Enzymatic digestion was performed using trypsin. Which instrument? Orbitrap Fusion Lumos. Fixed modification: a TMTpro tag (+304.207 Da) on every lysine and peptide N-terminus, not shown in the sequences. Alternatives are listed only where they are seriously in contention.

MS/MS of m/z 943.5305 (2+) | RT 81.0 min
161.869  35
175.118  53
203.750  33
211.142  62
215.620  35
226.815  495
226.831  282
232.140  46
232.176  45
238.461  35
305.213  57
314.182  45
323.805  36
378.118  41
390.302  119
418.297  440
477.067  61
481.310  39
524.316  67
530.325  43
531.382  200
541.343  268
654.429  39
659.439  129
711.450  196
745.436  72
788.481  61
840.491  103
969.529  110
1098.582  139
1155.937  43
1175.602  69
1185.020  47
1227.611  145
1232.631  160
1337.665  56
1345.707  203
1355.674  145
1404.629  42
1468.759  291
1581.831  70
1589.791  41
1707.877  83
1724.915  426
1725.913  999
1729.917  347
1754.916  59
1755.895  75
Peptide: LLQEEEEGLPLVGR
Estimated probability: 99%
Other candidates: none
Mods: only the fixed ones | Molecular formula: C77[13C]7H141N19[15N]2O27 | Mass error: -0.9 ppm | Bond coverage: 11 of 13 | Observed mass: 1885.046 Da
Annotated peaks:
b_1	418.297
y_13	1468.759
y_5	541.343
b_9	1345.707
b_2	531.382
y_7	711.450
b_8	1232.631
y_11	1227.611
y_12	1355.674
y_10	1098.582
b_3	659.439
a_1	390.302
y_9	969.529
y_8	840.491
b_7	1175.602
y_5-NH3	524.316
LP internal	211.142
b_4	788.481
intact tag	305.213
y_12-H2O	1337.665
y_1	175.118
y_2	232.140
y_3-NH3	314.182
y_6	654.429